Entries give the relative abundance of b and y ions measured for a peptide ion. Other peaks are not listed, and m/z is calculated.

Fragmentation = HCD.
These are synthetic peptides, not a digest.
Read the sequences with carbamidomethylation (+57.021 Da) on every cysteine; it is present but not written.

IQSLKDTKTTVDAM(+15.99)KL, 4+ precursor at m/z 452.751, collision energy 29
132.102 | 171 (y1)
239.638 | 65 (y4 2+)
242.150 | 479 (b2)
260.197 | 431 (y2)
285.684 | 17 (b5 2+)
297.152 | 101 (y5 2+)
329.182 | 174 (b3)
343.198 | 25 (b6 2+)
346.686 | 30 (y6 2+)
372.880 | 29 (b10 3+)
393.721 | 20 (b7 2+)
405.903 | 26 (b11 3+)
407.232 | 250 (y3)
442.266 | 28 (b4)
444.245 | 220 (b12 3+)
447.734 | 40 (y8 2+)
456.246 | 68 (y12 3+)
457.769 | 21 (b8 2+)
478.269 | 425 (y4)
493.941 | 44 (y13 3+)
508.293 | 43 (b9 2+)
511.781 | 52 (y9 2+)
522.952 | 548 (y14 3+)
558.817 | 111 (b10 2+)
559.634 | 674 (b15 3+)
562.305 | 226 (y10 2+)
565.638 | 610 (y15 3+)
593.296 | 1000 (y5)
608.351 | 25 (b11 2+)
619.818 | 188 (y11 2+)
665.864 | 71 (b12 2+)
683.866 | 132 (y12 2+)
685.388 | 57 (b6)
692.365 | 227 (y6)
740.408 | 43 (y13 2+)
783.924 | 31 (y14 2+)
793.412 | 151 (y7)
894.460 | 118 (y8)

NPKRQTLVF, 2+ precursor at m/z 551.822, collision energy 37
166.086 | 939 (y1)
212.103 | 111 (b2)
265.155 | 641 (y2)
312.682 | 39 (b5 2+)
419.748 | 615 (b7 2+)
446.274 | 166 (y7 2+)
469.283 | 383 (b8 2+)
494.801 | 391 (y8 2+)
496.299 | 142 (b4)
624.358 | 193 (b5)
725.405 | 413 (b6)
763.446 | 389 (y6)
838.489 | 1000 (b7)
891.541 | 412 (y7)
937.558 | 250 (b8)
988.594 | 187 (y8)

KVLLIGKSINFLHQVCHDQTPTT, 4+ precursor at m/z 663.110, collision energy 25
120.066 | 777 (y1)
221.113 | 134 (y2)
228.171 | 114 (b2)
318.166 | 809 (y3)
419.214 | 179 (y4)
701.723 | 138 (b18 3+)
744.409 | 413 (b19 3+)
778.091 | 1000 (b20 3+)
808.090 | 155 (y21 3+)
844.125 | 382 (b22 3+)

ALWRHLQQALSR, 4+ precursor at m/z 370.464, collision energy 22
175.119 | 120 (y1)
185.128 | 77 (b2)
188.121 | 23 (y3 2+)
262.151 | 963 (y2)
345.195 | 21 (b8 3+)
375.235 | 834 (y3)
432.242 | 53 (y10 3+)
446.272 | 125 (y4)
453.259 | 379 (b7 2+)
517.288 | 1000 (b8 2+)
552.807 | 460 (b9 2+)
664.368 | 28 (b5)
777.452 | 55 (b6)
905.510 | 54 (b7)

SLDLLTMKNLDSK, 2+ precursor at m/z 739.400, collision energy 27
147.113 | 133 (y1)
201.123 | 271 (b2)
234.145 | 1000 (y2)
316.150 | 956 (b3)
349.172 | 137 (y3)
429.234 | 489 (b4)
462.256 | 63 (y4)
468.745 | 37 (y8 2+)
525.287 | 108 (y9 2+)
542.318 | 134 (b5)
576.299 | 210 (y5)
581.829 | 330 (y10 2+)
622.831 | 8 (b11 2+)
639.342 | 446 (y11 2+)
643.366 | 87 (b6)
666.347 | 9 (b12 2+)
695.884 | 57 (y12 2+)
704.394 | 238 (y6)
774.407 | 37 (b7)
835.434 | 297 (y7)
902.502 | 16 (b8)
936.482 | 885 (y8)
1016.544 | 47 (b9)
1049.566 | 436 (y9)
1129.629 | 56 (b10)
1162.650 | 90 (y10)
1244.656 | 390 (b11)
1277.677 | 174 (y11)